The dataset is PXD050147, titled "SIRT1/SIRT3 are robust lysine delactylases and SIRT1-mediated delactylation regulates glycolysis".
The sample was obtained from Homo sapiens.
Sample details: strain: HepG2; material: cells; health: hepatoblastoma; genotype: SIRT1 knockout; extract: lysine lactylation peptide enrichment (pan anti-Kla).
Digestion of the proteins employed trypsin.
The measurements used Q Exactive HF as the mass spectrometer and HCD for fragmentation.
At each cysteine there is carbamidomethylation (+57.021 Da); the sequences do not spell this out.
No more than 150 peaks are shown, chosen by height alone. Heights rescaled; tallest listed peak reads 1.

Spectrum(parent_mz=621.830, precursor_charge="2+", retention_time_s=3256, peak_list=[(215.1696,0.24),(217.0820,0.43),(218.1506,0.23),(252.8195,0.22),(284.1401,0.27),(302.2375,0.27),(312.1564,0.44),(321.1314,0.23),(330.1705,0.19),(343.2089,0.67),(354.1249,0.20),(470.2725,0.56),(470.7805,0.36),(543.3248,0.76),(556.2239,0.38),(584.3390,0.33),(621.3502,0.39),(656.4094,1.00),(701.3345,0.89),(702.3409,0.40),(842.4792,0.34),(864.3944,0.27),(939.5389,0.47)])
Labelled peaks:
y3+: 343.2089
y4+: 543.3248
y5+: 656.4094
y7+: 939.5389
y7++: 470.2725
b2+: 217.0820
internal-PW: 284.1401
Peptide call: TDSPWIK[+72.0211]PAR (prob. 90%)
Molecular formula: C56H87N15O17; Theoretical neutral mass: 1241.6404 Da; Cleavages seen: 5 of 9; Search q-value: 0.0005; Protein: Histone-lysine N-methyltransferase EHMT1 (EHMT1, Q9H9B1)